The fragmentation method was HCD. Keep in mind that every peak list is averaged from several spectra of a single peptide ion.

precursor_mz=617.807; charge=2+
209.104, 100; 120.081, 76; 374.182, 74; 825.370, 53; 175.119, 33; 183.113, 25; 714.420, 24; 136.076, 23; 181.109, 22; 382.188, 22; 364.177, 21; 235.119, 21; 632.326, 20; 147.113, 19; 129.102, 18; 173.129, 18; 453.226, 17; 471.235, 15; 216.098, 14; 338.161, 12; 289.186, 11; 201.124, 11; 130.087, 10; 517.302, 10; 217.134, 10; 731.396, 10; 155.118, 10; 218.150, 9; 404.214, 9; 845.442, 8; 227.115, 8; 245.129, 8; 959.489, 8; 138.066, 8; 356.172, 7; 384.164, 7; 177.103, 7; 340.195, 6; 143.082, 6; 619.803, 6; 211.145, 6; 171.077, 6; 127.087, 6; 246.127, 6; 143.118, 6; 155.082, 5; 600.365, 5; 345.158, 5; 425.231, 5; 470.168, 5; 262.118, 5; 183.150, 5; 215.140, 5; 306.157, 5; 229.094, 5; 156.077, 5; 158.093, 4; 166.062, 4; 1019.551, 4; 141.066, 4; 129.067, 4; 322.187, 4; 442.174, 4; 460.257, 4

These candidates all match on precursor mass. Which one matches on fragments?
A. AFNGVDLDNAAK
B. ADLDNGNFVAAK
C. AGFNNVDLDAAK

C

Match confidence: firm
Fragment matches: immonium F 120.081 | b2 129.067 | y1-H2O 129.102 | y1-NH3 130.087 | y1 147.113 | y2-NH3 201.124 | y2 218.150 | y3 289.186 | y4 404.214 | y9-H2O 2+ 471.235 | y5 517.302 | y6 632.326 | y7 731.396 | y8 845.442 | y9 959.489